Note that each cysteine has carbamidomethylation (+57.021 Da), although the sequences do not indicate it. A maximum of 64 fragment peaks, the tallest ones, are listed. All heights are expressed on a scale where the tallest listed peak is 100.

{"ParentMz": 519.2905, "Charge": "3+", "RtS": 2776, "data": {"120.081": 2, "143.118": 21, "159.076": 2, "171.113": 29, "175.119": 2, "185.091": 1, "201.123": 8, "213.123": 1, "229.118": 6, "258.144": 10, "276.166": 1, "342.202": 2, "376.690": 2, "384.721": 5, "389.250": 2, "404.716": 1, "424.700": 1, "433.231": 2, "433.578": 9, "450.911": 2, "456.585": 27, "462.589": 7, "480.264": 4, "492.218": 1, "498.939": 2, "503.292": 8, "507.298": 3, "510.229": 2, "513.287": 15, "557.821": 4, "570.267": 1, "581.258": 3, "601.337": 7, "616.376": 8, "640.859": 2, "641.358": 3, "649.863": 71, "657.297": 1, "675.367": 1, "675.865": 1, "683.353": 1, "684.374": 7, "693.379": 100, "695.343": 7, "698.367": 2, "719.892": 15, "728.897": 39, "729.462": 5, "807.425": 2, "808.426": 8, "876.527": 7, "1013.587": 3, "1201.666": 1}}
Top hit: VASPSTHFLLNLTR, probability 0.99
Modified residues: none
Molecular formula: C70H114N20O20
Calculated monoisotopic mass: 1554.8518 Da
Precursor mass error: -1.4 ppm
Bonds covered: 13 of 13
Precursor neutral mass: 1554.850 Da
Residues the ladder does not order: none
Peak annotations: {"175.119": "y1", "276.166": "y2", "389.250": "y3", "503.292": "y4", "616.376": "y5", "729.462": "y6", "876.527": "y7", "1013.587": "y8", "507.298": "y8++", "557.821": "y9++", "1201.666": "y10", "601.337": "y10++", "649.863": "y11++", "433.578": "y11+++", "693.379": "y12++", "462.589": "y12+++", "728.897": "y13++", "171.113": "b2", "258.144": "b3", "684.374": "y12-H2O++", "719.892": "y13-H2O++", "143.118": "a2", "513.287": "p-H2O+++", "159.076": "int(AS)", "185.091": "int(SP)", "570.267": "int(PSTHF)", "683.353": "int(PSTHFL)", "120.081": "F immonium"}

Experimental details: Sample conditions: run type: standard. Fragmentation technique: HCD. Material: synthetic peptides.